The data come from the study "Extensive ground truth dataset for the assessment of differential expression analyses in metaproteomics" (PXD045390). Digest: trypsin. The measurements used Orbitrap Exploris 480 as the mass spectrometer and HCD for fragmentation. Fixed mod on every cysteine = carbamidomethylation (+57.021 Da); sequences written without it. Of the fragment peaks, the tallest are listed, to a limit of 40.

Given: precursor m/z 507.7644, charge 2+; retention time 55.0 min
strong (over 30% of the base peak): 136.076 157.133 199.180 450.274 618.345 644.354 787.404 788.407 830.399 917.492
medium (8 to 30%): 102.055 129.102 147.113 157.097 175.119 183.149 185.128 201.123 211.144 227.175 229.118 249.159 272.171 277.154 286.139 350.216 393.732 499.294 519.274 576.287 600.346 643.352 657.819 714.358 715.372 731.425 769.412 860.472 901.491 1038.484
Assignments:
| m/z | ion |
|---|---|
| 175.119 | y1 |
| 272.171 | y2 |
| 499.294 | y4 |
| 600.346 | y5 |
| 715.372 | y6 |
| 830.399 | y7 |
| 185.128 | b2 |
| 157.133 | a2 |
Best candidate: AIDDTLNPR - 0.99
Elemental formula: C42H71N13O16; Mass error: +0.1 ppm; Explained intensity: 24%; Bonds covered: 6 of 8; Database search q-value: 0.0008; Measured neutral mass: 1013.514 Da; Residues whose order the peaks leave open: A1-I2, L6-N7